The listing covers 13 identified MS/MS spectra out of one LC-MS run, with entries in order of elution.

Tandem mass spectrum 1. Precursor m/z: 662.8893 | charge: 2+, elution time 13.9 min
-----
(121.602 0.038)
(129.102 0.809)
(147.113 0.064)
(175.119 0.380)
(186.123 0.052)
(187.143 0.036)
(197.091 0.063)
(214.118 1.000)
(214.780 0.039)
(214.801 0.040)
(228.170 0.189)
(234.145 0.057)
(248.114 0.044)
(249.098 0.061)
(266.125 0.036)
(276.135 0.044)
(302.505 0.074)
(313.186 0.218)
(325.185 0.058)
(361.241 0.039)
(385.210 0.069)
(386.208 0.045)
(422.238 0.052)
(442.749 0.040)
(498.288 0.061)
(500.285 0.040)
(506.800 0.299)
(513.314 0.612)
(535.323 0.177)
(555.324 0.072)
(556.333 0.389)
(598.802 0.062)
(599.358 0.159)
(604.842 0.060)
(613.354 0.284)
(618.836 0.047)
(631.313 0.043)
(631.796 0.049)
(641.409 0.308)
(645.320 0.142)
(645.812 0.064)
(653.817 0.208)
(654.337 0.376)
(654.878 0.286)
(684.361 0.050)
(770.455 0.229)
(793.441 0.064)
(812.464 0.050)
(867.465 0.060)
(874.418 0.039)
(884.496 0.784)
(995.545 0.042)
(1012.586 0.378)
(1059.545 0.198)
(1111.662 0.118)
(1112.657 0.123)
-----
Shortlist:
#1 VNVKNEKPLQR (99%)
Bonds covered: 8 of 10
Identified fragments: y1 (175.119), a2 (186.123), b2-NH3 (197.091), b2 (214.118), int VK (228.170), b3 (313.186), y7++ (442.749), y8-NH3++ (498.288), int KNEK (500.285), y8++ (506.800), y4 (513.314), b5 (555.324), y9++ (556.333), y10-NH3++ (604.842), y10++ (613.354), y5 (641.409), b6 (684.361), y6 (770.455), b7 (812.464), y7-NH3 (867.465), y7 (884.496), y8 (1012.586), y9 (1111.662), y9 13C (1112.657)

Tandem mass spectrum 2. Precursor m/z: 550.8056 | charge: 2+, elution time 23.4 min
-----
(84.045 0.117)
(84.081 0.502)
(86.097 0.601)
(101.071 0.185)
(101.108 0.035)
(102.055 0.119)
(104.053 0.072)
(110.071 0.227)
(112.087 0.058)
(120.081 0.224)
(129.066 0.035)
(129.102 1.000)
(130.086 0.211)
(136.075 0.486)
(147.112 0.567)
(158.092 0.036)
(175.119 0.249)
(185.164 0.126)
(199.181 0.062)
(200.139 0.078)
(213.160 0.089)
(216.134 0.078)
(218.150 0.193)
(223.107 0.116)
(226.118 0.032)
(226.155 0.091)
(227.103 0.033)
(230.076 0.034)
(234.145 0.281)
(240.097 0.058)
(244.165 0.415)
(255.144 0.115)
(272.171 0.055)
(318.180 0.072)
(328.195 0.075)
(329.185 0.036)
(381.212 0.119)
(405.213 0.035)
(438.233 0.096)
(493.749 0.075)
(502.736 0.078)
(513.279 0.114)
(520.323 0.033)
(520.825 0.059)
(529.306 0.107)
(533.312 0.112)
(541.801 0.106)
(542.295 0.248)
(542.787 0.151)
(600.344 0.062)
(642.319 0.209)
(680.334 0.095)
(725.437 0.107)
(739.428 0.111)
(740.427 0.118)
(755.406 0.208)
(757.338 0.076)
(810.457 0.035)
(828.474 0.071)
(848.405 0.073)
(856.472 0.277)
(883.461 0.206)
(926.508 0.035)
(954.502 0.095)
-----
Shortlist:
#1 NELREIQAK (98%)
Bonds covered: 5 of 8; Species: Nasonia vitripennis
Identified fragments: immonium E-H2O (84.045), immonium K-NH3 (84.081), immonium L/I (86.097), immonium Q (101.071), immonium K (101.108), immonium E (102.055), immonium R-NH3 (112.087), y1-H2O (129.102), y1-NH3 (130.086), y1 (147.112), y2-H2O (200.139), y2 (218.150), y3-H2O (328.195), a3 (329.185), b4 (513.279), parent-H2O++ (541.801), parent-NH3++ (542.295), b5 (642.319), b6 (755.406), b7 (883.461), a8 (926.508), b8 (954.502)

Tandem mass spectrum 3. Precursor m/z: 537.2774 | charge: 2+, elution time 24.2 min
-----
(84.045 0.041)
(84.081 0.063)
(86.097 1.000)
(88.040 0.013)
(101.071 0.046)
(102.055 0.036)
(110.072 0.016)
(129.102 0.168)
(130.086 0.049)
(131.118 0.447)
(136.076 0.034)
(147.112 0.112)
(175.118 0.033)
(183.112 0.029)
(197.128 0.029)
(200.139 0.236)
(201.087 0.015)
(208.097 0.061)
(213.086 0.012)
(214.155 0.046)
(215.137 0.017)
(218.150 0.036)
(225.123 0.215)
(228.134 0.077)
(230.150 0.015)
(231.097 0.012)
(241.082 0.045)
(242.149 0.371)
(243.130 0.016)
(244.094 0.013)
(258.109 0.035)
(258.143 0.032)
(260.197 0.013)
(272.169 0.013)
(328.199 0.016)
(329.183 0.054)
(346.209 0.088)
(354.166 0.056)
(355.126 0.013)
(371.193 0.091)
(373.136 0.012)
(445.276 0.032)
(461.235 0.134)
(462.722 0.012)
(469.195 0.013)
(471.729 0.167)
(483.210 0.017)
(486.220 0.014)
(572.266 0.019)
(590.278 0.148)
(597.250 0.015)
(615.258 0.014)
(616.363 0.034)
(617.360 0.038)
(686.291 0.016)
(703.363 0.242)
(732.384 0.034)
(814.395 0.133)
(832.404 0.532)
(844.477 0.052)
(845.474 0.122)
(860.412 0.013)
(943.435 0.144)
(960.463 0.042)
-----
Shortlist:
#1 LQELEDQAK (99%)
Bonds covered: 8 of 8
Identified fragments: immonium E-H2O (84.045), immonium K-NH3 (84.081), immonium L/I (86.097), immonium D (88.040), immonium Q (101.071), immonium E (102.055), y1-H2O (129.102), y1-NH3 (130.086), y1 (147.112), y2-H2O (200.139), a2 (214.155), y2 (218.150), b2-NH3 (225.123), b2 (242.149), int DQ (244.094), int QE (258.109), y3-H2O (328.199), y3-NH3 (329.183), y3 (346.209), b3-NH3 (354.166), int EDQ-H2O (355.126), b3 (371.193), int EDQ (373.136), y4 (461.235), y8-H2O++ (471.729), int LEDQ (486.220), y5-H2O (572.266), y5 (590.278), y6 (703.363), y7-H2O (814.395), y7 (832.404), y8-NH3 (943.435), y8 (960.463)

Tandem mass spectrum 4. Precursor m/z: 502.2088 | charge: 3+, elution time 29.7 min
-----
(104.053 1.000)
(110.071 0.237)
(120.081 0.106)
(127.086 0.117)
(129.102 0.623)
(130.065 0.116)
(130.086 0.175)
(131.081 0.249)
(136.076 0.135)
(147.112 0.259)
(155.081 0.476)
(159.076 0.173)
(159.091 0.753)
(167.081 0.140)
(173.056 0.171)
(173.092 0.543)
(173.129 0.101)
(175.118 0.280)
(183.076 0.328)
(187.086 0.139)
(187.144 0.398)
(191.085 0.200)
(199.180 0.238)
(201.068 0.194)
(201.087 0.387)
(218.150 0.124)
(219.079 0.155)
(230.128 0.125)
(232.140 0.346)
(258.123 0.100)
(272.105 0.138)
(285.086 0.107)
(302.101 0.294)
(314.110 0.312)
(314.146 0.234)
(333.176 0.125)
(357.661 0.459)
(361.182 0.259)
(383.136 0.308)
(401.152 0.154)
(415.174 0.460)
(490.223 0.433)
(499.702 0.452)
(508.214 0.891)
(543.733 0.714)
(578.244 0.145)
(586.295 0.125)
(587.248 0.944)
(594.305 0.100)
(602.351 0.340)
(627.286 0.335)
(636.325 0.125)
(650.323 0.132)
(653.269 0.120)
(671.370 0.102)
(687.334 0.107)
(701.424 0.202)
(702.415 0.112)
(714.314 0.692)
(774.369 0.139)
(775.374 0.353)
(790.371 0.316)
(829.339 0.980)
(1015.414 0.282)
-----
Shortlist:
#1 EAMSAWDSHEEGR (99%)
Bonds covered: 11 of 12
Identified fragments: immonium M (104.053), immonium H (110.071), int SA-CO (131.081), int SA (159.076), immonium W (159.091), a2 (173.092), y1 (175.118), b2-H2O (183.076), int MS-CO (191.085), int MS-H2O (201.068), b2 (201.087), int MS (219.079), int AW-CO (230.128), y2 (232.140), int AW (258.123), y5++ (314.146), y6++ (357.661), y3 (361.182), b4-H2O (401.152), y7++ (415.174), y4 (490.223), y8-NH3++ (499.702), y8++ (508.214), y9++ (543.733), y10-H2O++ (578.244), y10++ (587.248), y5 (627.286), y6 (714.314), y7 (829.339), y8 (1015.414)

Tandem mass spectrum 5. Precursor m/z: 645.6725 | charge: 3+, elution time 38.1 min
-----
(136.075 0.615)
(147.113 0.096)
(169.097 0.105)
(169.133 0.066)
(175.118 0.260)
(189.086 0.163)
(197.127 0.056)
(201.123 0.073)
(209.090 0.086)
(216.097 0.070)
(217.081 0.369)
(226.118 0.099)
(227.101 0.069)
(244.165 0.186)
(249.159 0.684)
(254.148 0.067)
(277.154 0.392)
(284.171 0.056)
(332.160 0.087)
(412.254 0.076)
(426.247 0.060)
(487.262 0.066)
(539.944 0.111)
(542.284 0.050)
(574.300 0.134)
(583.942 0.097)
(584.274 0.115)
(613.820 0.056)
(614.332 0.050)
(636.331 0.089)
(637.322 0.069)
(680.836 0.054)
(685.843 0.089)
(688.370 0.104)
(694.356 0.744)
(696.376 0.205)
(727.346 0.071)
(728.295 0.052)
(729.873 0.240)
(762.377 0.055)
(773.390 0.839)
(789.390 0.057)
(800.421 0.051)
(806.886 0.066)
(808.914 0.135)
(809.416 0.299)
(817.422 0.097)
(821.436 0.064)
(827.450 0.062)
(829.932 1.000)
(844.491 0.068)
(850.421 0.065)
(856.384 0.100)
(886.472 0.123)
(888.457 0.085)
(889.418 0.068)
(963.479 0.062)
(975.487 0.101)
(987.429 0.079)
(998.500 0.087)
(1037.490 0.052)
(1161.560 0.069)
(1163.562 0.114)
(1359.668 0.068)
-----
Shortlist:
#1 YLLSAPPRPEDSTHPVR (99%)
Bonds covered: 8 of 16; Species: Nasonia vitripennis
Identified fragments: immonium Y (136.075), int AP (169.097), int PV-CO (169.133), y1 (175.118), int ST (189.086), int PV (197.127), int LS (201.123), int PE-H2O (209.090), int PE (227.101), a2 (249.159), b2 (277.154), y12-NH3++ (685.843), y12++ (694.356), y6 (696.376), y13++ (729.873), y14++ (773.390), y15++ (829.932), y16++ (886.472), y9 (1037.490)

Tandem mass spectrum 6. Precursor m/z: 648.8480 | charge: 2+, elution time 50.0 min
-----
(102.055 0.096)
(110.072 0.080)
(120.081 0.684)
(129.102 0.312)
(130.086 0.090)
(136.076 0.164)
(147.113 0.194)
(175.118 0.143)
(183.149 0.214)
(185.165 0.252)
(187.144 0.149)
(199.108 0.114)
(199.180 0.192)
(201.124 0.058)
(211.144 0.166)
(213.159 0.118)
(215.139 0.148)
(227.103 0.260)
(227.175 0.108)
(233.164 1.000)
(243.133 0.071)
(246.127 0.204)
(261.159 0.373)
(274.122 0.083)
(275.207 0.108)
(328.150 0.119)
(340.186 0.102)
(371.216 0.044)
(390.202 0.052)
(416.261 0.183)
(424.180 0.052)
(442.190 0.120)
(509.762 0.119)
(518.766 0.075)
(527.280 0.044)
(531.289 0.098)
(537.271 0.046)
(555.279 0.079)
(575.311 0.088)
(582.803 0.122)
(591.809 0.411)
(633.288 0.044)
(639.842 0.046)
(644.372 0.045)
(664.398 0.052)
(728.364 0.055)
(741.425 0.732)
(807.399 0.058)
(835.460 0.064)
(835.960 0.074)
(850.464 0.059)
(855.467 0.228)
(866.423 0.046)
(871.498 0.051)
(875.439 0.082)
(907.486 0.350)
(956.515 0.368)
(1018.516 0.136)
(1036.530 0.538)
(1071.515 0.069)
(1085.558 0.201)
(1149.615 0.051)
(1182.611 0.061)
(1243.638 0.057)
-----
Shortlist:
#1 FLEGGEEFLKK (99%)
Bonds covered: 7 of 10; Species: Nasonia vitripennis
Identified fragments: immonium E (102.055), immonium F (120.081), y1-H2O (129.102), y1-NH3 (130.086), y1 (147.113), a2 (233.164), b2 (261.159), y2 (275.207), b3 (390.202), y9-H2O++ (509.762), y9++ (518.766), y10++ (575.311), b6 (633.288), parent-H2O++ (639.842), y5 (664.398), y7 (850.464), y8 (907.486), y9-H2O (1018.516), y9 (1036.530), y10 (1149.615)

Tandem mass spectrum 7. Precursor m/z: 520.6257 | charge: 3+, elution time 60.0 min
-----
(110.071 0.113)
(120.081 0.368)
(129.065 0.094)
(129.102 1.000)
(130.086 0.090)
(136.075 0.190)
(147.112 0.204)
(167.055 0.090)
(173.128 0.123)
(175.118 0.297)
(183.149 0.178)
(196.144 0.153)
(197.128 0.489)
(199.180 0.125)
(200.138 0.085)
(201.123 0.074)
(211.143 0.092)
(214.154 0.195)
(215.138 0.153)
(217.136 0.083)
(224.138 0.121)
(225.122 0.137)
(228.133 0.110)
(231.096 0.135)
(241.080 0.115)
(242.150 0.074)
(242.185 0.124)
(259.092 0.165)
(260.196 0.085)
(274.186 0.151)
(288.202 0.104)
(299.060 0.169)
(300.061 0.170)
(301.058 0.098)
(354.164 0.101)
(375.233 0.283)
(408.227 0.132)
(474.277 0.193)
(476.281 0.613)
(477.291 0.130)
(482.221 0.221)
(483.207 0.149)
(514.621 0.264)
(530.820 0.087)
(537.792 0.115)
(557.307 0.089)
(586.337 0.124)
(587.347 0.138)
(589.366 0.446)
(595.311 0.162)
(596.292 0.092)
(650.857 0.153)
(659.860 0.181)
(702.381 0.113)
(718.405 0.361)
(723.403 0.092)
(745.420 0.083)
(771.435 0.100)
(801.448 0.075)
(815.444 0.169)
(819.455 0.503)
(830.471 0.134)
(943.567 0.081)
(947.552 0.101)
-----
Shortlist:
#1 QLEELKTELTSLR (99%)
Bonds covered: 10 of 12; Species: Nasonia vitripennis
Identified fragments: int SL-CO (173.128), y1 (175.118), int LT-H2O (197.128), int SL (201.123), a2 (214.154), int LT (215.138), b2-H2O (224.138), b2-NH3 (225.122), int TE (231.096), int EE-H2O (241.080), b2 (242.150), int LK (242.185), int EE (259.092), y2 (288.202), b3-NH3 (354.164), y3 (375.233), y8++ (474.277), y4 (476.281), b4-H2O (482.221), b4-NH3 (483.207), parent-H2O+++ (514.621), y9++ (530.820), y10-H2O++ (586.337), y5 (589.366), b5-H2O (595.311), b5-NH3 (596.292), y11-H2O++ (650.857), y11++ (659.860), y6 (718.405), b6-H2O (723.403), y7-H2O (801.448), y7 (819.455), y8 (947.552)

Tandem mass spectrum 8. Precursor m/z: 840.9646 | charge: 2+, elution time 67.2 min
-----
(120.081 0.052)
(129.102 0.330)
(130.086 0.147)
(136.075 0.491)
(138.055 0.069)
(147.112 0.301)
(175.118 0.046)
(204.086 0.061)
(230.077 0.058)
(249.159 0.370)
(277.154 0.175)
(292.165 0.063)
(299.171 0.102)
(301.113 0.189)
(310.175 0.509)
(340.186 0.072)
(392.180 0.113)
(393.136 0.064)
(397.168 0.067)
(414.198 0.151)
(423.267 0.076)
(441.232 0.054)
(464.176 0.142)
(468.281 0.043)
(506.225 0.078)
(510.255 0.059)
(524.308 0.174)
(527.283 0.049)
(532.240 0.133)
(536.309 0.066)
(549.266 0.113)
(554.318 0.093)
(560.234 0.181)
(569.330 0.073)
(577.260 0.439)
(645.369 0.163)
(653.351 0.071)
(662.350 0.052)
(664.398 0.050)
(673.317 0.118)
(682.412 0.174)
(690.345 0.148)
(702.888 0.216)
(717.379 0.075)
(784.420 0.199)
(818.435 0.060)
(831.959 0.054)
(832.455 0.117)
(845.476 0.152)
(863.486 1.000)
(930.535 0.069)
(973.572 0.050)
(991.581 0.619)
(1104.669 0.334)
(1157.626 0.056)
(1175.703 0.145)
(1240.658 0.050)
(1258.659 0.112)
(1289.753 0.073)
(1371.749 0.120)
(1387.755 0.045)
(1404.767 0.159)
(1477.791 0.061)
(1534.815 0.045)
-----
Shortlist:
#1 LYDNAIKPLETLYK (99%)
Bonds covered: 12 of 13
Identified fragments: y1-H2O (129.102), y1-NH3 (130.086), immonium Y (136.075), y1 (147.112), int DN (230.077), a2 (249.159), b2 (277.154), y2-H2O (292.165), int NAI (299.171), int DNA (301.113), y2 (310.175), int PLE (340.186), b3 (392.180), int DNAI (414.198), int PLET (441.232), int YDNA (464.176), int KPLE (468.281), b4 (506.225), y4 (524.308), a5 (549.266), int PLETL (554.318), b5-NH3 (560.234), b5 (577.260), y11++ (645.369), y5 (653.351), a6 (662.350), b6-NH3 (673.317), b6 (690.345), y12++ (702.888), int PLETLY (717.379), y13++ (784.420), b7 (818.435), parent-H2O++ (831.959), parent-NH3++ (832.455), y7-H2O (845.476), y7 (863.486), y8-H2O (973.572), y8 (991.581), y9 (1104.669), b10 (1157.626), y10 (1175.703), b11-H2O (1240.658), b11 (1258.659), y11 (1289.753), b12 (1371.749), y12-NH3 (1387.755), y12 (1404.767), b13 (1534.815)

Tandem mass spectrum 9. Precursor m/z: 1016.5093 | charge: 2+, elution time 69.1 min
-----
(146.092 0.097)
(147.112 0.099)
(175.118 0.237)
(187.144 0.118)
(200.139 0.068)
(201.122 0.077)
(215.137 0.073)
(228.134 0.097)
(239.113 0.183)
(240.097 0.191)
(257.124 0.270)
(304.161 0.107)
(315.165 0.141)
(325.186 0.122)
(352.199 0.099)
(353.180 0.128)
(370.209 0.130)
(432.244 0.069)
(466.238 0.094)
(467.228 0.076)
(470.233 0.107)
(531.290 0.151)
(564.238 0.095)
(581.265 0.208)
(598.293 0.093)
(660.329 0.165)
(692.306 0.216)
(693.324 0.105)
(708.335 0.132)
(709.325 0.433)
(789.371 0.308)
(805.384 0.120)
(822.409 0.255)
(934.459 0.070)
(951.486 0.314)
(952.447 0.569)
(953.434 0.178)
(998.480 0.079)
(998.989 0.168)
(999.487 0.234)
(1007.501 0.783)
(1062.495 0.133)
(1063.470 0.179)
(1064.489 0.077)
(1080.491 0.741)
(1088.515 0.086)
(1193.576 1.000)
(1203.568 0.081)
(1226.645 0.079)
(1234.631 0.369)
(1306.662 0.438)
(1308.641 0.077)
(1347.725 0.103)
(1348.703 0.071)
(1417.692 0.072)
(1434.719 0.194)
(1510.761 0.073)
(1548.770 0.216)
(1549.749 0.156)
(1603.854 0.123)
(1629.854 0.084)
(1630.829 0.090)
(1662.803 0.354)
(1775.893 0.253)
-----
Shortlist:
#1 QQINNQIIQYEENLER (99%)
Bonds covered: 12 of 15
Identified fragments: y1 (175.118), int IN-CO (200.139), int IN (228.134), b2-H2O (239.113), b2-NH3 (240.097), b2 (257.124), y2 (304.161), b3-H2O (352.199), b3-NH3 (353.180), b3 (370.209), b4-H2O (466.238), b4-NH3 (467.228), int QINN (470.233), y4 (531.290), b5-NH3 (581.265), b5 (598.293), y5 (660.329), b6-H2O (708.335), b6-NH3 (709.325), y6 (789.371), b7-NH3 (822.409), parent-H2O++ (1007.501), y8-NH3 (1063.470), y8 (1080.491), y9 (1193.576), y10 (1306.662), y11-NH3 (1417.692), y11 (1434.719), y12 (1548.770), y13 (1662.803), y14 (1775.893)

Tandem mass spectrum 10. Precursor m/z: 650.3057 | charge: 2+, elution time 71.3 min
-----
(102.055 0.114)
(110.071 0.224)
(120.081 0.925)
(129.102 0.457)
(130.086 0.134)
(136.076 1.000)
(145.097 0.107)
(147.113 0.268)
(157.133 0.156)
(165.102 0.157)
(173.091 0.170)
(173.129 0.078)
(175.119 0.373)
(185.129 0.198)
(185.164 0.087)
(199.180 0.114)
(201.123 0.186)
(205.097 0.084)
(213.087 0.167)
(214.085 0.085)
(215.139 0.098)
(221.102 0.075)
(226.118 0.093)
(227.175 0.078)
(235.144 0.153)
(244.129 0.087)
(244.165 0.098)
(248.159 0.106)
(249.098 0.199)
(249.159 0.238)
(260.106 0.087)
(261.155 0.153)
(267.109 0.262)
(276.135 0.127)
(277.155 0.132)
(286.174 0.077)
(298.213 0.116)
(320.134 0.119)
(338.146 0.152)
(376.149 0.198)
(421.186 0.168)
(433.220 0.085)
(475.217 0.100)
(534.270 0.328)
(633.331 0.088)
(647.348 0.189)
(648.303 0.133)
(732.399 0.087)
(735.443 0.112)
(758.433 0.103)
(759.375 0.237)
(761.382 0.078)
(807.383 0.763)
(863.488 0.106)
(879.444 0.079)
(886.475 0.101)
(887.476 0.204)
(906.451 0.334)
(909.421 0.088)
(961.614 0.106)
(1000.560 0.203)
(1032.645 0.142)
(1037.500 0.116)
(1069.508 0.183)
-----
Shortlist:
#1 ETYVC(cam)ILMDR (99%)
Bonds covered: 7 of 9; Species: Nasonia vitripennis
Identified fragments: a1 (102.055), immonium Y (136.076), y1 (175.119), b2-H2O (213.087), b3-H2O (376.149), y3 (421.186), b4-H2O (475.217), y4 (534.270), y5 (647.348), y6 (807.383), y7 (906.451), y8 (1069.508)

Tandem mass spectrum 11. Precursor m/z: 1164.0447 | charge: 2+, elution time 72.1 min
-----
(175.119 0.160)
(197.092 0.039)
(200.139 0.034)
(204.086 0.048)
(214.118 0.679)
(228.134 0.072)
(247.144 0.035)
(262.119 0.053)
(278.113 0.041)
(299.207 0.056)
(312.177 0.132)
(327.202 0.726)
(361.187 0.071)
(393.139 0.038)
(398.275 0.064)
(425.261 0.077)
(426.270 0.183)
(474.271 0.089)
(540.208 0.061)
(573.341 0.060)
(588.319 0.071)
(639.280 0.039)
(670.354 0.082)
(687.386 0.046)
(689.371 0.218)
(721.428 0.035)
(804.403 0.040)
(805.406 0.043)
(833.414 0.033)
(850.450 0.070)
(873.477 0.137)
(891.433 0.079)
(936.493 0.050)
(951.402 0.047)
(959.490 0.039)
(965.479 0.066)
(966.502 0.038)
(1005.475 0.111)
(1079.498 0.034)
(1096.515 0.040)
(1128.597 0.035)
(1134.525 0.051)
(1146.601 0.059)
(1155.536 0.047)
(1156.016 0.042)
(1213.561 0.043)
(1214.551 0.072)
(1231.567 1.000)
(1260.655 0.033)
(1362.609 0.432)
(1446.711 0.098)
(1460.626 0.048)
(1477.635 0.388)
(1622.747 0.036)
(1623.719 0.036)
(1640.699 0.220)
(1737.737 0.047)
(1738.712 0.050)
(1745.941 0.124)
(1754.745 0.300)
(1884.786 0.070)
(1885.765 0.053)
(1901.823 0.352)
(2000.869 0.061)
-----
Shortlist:
#1 VNIVFNYDMPENSDTYLHR (99%)
Bonds covered: 17 of 18
Identified fragments: y1 (175.119), b2-NH3 (197.092), int NI-CO (200.139), b2 (214.118), int NI (228.134), int VF (247.144), int FN (262.119), int NY (278.113), a3 (299.207), y2 (312.177), b3 (327.202), int VFN (361.187), int NYD (393.139), a4 (398.275), y3 (425.261), b4 (426.270), int NIVF (474.271), int FNYD (540.208), b5 (573.341), y4 (588.319), b6-NH3 (670.354), b6 (687.386), y5 (689.371), y6 (804.403), b7-NH3 (833.414), b7 (850.450), y7 (891.433), y15++ (951.402), b8 (965.479), y8 (1005.475), b9-NH3 (1079.498), b9 (1096.515), y9 (1134.525), parent-NH3++ (1155.536), y10-H2O (1213.561), y10-NH3 (1214.551), y10 (1231.567), y11 (1362.609), y12-NH3 (1460.626), y12 (1477.635), y13 (1640.699), y14-NH3 (1737.737), y14 (1754.745), b16-H2O (1884.786), y15 (1901.823), y16 (2000.869)

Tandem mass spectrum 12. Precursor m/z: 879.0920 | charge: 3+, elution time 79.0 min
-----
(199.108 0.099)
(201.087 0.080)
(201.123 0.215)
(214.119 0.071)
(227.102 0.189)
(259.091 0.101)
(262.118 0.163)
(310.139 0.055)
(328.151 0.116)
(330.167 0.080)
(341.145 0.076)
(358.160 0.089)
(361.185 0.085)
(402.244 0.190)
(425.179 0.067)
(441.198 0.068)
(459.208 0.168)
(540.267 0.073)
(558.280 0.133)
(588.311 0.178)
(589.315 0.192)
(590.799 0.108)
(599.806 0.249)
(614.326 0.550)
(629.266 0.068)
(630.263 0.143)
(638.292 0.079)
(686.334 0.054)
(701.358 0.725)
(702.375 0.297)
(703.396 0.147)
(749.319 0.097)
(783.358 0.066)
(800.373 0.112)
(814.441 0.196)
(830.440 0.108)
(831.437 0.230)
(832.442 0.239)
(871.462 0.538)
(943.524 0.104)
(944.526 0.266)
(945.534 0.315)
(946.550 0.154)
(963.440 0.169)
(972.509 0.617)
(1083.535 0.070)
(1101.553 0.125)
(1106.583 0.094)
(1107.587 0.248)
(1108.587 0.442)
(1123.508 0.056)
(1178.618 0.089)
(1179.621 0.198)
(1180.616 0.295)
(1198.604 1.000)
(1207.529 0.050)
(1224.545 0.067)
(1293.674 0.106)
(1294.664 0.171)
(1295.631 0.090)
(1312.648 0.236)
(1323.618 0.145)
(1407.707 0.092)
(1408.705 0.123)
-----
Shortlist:
#1 TVEEVQNYFNVNPETGLSPDQVR (99%)
Bonds covered: 17 of 22; Species: Nasonia vitripennis
Identified fragments: int PE-CO (199.108), b2 (201.123), int NV (214.119), int PE (227.102), int EE (259.091), int FN (262.118), int PET-H2O (310.139), int PET (328.151), b3 (330.167), int NPE (341.145), int VEE (358.160), int FNV (361.185), y3 (402.244), int NYF (425.179), b4-H2O (441.198), b4 (459.208), b5-H2O (540.267), b5 (558.280), y11-H2O++ (590.799), y11++ (599.806), y5 (614.326), b6 (686.334), y6 (701.358), b7-NH3 (783.358), b7 (800.373), y7 (814.441), y8 (871.462), b8 (963.440), y9 (972.509), y10-H2O (1083.535), y10 (1101.553), y11 (1198.604), b10-NH3 (1207.529), b10 (1224.545), y12-NH3 (1295.631), y12 (1312.648), b11 (1323.618)

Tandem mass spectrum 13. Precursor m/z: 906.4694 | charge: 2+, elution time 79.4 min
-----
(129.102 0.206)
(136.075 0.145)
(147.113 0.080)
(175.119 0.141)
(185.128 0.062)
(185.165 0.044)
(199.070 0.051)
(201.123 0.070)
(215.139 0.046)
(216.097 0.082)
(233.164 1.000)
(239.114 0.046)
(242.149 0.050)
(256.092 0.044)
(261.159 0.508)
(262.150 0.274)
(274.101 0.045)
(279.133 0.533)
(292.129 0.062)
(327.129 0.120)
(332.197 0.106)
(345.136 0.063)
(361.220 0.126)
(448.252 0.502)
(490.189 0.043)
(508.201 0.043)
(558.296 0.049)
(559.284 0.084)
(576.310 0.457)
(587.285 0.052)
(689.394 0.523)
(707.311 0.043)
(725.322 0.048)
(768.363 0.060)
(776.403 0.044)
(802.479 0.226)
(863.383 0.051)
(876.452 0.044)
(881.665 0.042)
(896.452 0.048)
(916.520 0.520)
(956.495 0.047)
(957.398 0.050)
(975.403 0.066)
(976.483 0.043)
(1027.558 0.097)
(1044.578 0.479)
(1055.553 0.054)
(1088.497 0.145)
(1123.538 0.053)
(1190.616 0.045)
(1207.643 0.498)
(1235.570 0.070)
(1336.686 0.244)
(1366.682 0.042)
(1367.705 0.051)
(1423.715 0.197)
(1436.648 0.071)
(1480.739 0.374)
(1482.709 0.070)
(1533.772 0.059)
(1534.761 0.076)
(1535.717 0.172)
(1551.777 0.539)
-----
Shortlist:
#1 FIAGSEYQNLLQSVSR (99%)
Bonds covered: 14 of 15; Species: Nasonia vitripennis
Identified fragments: immonium Y (136.075), y1 (175.119), int IA (185.128), int QS (216.097), a2 (233.164), int LQ (242.149), int GSE-H2O (256.092), b2 (261.159), y2 (262.150), int GSE (274.101), int YQ (292.129), b3 (332.197), y3 (361.220), y4 (448.252), int SEYQ (508.201), y5-H2O (558.296), y5-NH3 (559.284), y5 (576.310), b6-H2O (587.285), y6 (689.394), b7 (768.363), y7 (802.479), y8 (916.520), y9-NH3 (1027.558), y9 (1044.578), b10 (1123.538), y10-NH3 (1190.616), y10 (1207.643), y11 (1336.686), y12 (1423.715), y13 (1480.739), b14-NH3 (1533.772), y14-NH3 (1534.761), y14 (1551.777)

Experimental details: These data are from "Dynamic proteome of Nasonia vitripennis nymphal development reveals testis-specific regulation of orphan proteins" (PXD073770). Origin (species): Nasonia vitripennis. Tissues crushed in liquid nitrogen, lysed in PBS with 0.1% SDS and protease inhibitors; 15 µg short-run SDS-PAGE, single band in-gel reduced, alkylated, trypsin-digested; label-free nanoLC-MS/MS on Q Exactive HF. Proteolytic enzyme: trypsin. The mass spectrometer was Q Exactive HF.